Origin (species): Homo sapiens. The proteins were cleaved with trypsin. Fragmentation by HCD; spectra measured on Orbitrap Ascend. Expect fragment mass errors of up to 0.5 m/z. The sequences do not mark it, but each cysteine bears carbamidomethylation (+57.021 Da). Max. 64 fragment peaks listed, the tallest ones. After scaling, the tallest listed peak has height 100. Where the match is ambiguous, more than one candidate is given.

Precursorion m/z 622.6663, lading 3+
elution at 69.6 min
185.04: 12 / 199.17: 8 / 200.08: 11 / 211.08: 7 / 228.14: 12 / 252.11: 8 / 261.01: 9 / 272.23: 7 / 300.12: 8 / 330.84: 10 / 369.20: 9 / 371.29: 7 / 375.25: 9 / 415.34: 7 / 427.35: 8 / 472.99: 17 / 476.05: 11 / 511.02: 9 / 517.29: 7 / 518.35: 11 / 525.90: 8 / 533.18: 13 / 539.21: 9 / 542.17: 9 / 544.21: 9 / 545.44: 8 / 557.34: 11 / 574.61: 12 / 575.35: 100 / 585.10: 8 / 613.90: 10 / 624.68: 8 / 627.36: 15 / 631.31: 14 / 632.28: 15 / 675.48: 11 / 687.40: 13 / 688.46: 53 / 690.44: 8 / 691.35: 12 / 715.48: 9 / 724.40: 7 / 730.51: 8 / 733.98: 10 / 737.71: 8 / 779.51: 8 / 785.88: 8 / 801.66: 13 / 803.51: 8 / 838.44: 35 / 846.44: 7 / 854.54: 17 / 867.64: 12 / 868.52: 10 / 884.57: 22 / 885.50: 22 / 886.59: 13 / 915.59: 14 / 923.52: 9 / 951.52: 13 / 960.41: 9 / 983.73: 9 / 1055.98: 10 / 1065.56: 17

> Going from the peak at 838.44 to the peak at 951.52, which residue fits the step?
The step is 113.08; leucine or isoleucine (L/I) has residue mass 113.08 and matches it.

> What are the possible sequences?
#1 NPHPSSAFLNLIGFVSR[Label:13C(6)15N(4)] (prob. 99%)

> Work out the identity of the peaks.
185.04 = y1, 272.23 = y2, 371.29 = y3, 518.35 = y4, 533.18 = b10 2+ or b5, 557.34 = y5-H2O, 575.35 = y5, 688.46 = y6, 691.35 = b7, 801.66 = y7, 838.44 = b8, 867.64 = y16-H2O 2+, 915.59 = y8, 951.52 = b9, 1065.56 = b10

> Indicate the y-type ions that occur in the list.
y1, y2, y3, y4, y5, y6, y7 and y8.

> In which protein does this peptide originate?
Biliverdin reductase A (BLVRA, P53004), residues 29 to 45.

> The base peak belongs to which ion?
mz=575.35; ion=y5; description=the last 5 residues (GFVSR), charge 1+

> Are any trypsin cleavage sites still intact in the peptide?
Zero missed sites.